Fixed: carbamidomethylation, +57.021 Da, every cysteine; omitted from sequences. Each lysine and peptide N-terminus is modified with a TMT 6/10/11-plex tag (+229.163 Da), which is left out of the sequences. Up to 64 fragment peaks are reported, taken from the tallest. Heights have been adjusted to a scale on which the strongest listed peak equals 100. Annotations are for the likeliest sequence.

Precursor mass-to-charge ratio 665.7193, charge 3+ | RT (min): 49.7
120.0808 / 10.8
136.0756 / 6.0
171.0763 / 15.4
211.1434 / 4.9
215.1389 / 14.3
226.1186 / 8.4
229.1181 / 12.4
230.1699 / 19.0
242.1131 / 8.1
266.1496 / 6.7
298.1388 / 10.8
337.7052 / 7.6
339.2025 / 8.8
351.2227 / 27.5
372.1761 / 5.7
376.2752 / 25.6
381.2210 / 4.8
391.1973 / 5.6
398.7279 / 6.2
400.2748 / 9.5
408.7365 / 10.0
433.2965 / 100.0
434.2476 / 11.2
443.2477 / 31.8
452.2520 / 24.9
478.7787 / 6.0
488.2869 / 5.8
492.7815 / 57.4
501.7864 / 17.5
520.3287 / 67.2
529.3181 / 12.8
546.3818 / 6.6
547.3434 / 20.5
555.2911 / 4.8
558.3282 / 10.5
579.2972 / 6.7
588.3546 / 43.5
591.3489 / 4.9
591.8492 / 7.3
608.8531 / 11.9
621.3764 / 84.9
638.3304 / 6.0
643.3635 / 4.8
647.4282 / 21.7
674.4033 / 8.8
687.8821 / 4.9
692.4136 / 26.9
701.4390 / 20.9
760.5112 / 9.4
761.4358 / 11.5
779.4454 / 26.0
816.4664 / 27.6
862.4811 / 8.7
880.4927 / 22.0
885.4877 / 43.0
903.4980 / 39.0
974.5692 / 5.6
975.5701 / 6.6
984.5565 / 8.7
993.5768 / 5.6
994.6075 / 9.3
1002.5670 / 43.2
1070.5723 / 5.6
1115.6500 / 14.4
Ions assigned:
215.1389  int LT
229.1181  int ID
230.1699  tag ion
337.7052  y5-H2O 2+
376.2752  y1
381.2210  y6-H2O 2+
433.2965  y2
488.2869  y8-H2O 2+
520.3287  y3
588.3546  b4
621.3764  y4
674.4033  y5-H2O
692.4136  y5
701.4390  b5
761.4358  y6-H2O
779.4454  y6
816.4664  b6
862.4811  y7-H2O
880.4927  y7
885.4877  b7-H2O
903.4980  b7
974.5692  a8
975.5701  y8-H2O
984.5565  b8-H2O
993.5768  y8
1002.5670  b8
1115.6500  b9
Peptide: STGLIDSVLTSATSGK
Match probability: 99%
Mods: only the fixed ones | Elemental formula: C80[13C]8H153N19[15N]2O30 | Theoretical neutral mass: 1994.1301 Da | Mass error: +3.0 ppm | Bonds covered: 12 of 15 | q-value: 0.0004

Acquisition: The biological material was derived from Oceanidesulfovibrio marinus. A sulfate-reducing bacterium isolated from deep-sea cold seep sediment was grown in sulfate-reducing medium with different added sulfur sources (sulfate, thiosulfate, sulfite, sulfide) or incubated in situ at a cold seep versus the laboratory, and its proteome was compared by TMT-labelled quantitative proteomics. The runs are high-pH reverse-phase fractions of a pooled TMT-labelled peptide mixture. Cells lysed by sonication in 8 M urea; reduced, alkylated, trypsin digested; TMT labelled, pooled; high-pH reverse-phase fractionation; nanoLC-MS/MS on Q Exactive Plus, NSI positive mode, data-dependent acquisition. Experimental condition: run type: fraction series; strain: CS1; material: cells. Peptides were produced with trypsin as the protease. Peptides were fragmented with HCD and the spectra were recorded on Q Exactive Plus.